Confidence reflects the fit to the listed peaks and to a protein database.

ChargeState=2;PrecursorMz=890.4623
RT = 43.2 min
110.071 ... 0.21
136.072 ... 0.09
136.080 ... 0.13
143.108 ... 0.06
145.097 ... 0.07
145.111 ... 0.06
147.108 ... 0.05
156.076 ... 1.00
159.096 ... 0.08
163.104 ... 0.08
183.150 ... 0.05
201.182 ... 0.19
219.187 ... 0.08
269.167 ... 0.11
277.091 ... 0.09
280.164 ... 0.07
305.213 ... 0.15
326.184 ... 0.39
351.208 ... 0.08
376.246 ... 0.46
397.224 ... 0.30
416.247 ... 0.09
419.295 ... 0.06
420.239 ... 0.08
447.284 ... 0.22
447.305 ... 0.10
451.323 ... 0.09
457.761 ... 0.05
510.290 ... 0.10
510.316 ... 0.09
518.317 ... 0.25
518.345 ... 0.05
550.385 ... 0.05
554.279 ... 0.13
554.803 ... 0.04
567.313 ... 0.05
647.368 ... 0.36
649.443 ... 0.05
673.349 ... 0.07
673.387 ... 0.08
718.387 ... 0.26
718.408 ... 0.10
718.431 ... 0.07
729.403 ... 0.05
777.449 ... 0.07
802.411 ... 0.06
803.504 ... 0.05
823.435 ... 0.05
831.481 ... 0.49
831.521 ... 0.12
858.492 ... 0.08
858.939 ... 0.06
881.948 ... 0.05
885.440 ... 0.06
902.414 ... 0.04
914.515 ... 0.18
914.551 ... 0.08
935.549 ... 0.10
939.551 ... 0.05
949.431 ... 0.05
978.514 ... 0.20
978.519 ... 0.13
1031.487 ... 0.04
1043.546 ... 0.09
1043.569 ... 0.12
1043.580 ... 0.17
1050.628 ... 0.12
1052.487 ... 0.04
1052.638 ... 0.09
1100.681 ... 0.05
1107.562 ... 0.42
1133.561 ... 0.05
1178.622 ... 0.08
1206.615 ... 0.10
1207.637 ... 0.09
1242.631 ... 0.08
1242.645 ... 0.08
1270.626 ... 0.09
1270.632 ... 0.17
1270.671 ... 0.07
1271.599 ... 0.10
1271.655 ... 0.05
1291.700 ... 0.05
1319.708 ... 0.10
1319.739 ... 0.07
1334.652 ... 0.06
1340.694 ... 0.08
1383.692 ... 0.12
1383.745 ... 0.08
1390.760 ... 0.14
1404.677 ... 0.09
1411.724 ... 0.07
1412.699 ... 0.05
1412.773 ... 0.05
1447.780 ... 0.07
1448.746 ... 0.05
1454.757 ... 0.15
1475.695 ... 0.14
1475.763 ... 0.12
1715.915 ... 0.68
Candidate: [iTRAQ8plex]-AAAEALM[Oxidation]EYLAGLH
P(correct): 99%
Formula: C72[13C]7H126N19[15N]O24S
Theoretical neutral mass: 1778.9180 Da
Bond coverage: 12 of 13
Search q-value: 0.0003
From protein: S-layer protein (TEU_07190, A0A097QUH3)
Species: Thermococcus eurythermalis
Residues the ladder does not order: G12-L13
Marked peaks:
| m/z | ion |
|---|---|
| 110.071 | imm H |
| 156.076 | y1 |
| 305.213 | cleaved tag |
| 326.184 | y3 |
| 376.246 | b1 |
| 397.224 | y4 |
| 419.295 | a2 |
| 447.284 | b2 |
| 518.317 | b3 |
| 647.368 | b4 |
| 718.408 | b5 |
| 802.411 | y7 |
| 831.481 | b6 |
| 881.948 | precursor-NH3(2+) |
| 885.440 | y8-CH4SO |
| 914.515 | b7-CH4SO |
| 949.431 | y8 |
| 978.519 | b7 |
| 1043.569 | b8-CH4SO |
| 1107.562 | b8 |
| 1133.561 | y10 |
| 1242.631 | a9 |
| 1270.632 | b9 |
| 1319.708 | b10-CH4SO |
| 1383.692 | b10 |
| 1404.677 | y13 |
| 1454.757 | b11 |

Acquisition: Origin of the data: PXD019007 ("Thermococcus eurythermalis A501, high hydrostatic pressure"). Material from Thermococcus eurythermalis was analysed. Conditions of this sample: strain: A501; material: cells; medium: Thermococcales rich medium; genome: CP008887-CP008888. enzyme=trypsin. Mass spectrometer: TripleTOF 5600.